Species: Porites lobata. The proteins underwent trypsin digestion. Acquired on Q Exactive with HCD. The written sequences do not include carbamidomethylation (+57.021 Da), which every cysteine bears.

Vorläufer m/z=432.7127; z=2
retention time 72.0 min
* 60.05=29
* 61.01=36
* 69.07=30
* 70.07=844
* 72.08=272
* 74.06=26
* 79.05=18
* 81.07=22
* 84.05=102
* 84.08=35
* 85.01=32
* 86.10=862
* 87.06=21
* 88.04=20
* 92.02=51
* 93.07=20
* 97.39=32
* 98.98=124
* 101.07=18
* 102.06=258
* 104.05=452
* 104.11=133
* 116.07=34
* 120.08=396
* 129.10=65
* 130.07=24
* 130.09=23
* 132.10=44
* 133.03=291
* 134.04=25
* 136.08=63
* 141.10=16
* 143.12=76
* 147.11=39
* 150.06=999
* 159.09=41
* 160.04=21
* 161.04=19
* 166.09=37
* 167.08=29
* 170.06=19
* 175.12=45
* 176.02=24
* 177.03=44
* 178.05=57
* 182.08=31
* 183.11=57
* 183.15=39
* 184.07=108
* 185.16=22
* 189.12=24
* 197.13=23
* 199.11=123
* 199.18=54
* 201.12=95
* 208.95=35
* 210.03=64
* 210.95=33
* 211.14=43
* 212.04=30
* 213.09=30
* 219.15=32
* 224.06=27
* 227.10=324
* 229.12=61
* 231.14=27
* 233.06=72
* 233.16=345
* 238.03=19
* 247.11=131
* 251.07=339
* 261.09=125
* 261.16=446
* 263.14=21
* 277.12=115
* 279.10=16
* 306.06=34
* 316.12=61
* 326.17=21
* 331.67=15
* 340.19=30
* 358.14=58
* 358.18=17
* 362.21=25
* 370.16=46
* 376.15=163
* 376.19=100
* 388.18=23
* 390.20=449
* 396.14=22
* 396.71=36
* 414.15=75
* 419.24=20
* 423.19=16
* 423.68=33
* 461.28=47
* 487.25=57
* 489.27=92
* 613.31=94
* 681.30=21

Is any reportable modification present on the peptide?
None.

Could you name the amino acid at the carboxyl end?
M, that is, methionine.

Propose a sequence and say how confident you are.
{"IFEVPEM": 0.90}

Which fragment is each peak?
{"y1": 150.06, "y2": 279.10, "y3": 376.15, "b2": 261.16, "b3": 390.20, "b4": 489.27, "y2-H2O": 261.09, "y3-H2O": 358.14, "a2": 233.16, "a3": 362.21, "a4": 461.28, "int(VP)": 197.13, "int(PE-CO)": 199.11, "int(EV-CO)": 201.12, "int(PE)": 227.10, "int(EV)": 229.12, "int(FE)": 277.12, "int(EVP)": 326.17, "int(FEV-H2O)": 358.18, "int(FEV)": 376.19, "P immonium": 70.07, "V immonium": 72.08, "E-H2O immonium": 84.05, "L/I immonium": 86.10, "E immonium": 102.06, "M immonium": 104.05, "F immonium": 120.08}

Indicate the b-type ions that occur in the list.
b2, b3 and b4.

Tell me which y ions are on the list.
y1, y2 and y3.

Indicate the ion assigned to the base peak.
The signal at m/z 150.06 corresponds to y1, namely the last residue (M), charge 1+.

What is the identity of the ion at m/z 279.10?
Peak m/z 279.10 -> y2: the last 2 residues (EM), charge 1+.